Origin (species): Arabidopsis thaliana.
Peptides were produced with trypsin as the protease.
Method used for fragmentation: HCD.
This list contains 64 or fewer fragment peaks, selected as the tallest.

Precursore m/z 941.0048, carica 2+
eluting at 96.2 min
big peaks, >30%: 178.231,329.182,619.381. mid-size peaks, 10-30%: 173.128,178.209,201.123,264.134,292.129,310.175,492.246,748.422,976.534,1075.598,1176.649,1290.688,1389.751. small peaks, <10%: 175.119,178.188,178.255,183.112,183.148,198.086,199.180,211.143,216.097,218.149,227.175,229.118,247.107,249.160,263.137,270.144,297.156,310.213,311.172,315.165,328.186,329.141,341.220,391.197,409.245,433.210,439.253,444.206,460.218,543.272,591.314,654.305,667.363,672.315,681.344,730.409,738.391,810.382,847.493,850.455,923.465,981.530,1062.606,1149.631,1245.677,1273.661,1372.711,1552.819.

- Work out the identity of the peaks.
  m/z 619.38: y(5)
m/z 329.18: b(3)
m/z 173.13: a(2)
m/z 1290.69: y(11)
m/z 201.12: b(2)
m/z 976.53: y(8)
m/z 310.18: y(2)
m/z 492.25: b(4)
m/z 264.13: QY-CO internal
m/z 292.13: QY internal
m/z 1075.60: y(9)
m/z 1176.65: y(10)
m/z 1389.75: y(12)
m/z 748.42: y(6)
m/z 211.14: PL internal
m/z 310.21: PLV internal
m/z 409.25: y(3)
m/z 391.20: QYV internal
m/z 847.49: y(7)
m/z 730.41: y(6)-H2O
m/z 444.21: NTVE internal
m/z 297.16: VNT-H2O internal
m/z 311.17: b(3)-H2O
m/z 1273.66: y(11)-NH3
m/z 229.12: VE internal
m/z 315.17: VNT internal
m/z 216.10: NT internal
m/z 439.25: VEPL internal
m/z 1552.82: y(13)
m/z 263.14: YV internal
m/z 183.11: b(2)-H2O
m/z 183.15: PL-CO internal
m/z 198.09: NT-H2O internal
m/z 328.19: VEV internal
m/z 591.31: b(5)

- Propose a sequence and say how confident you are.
    SIQYVNTVEVEPLVYK: confident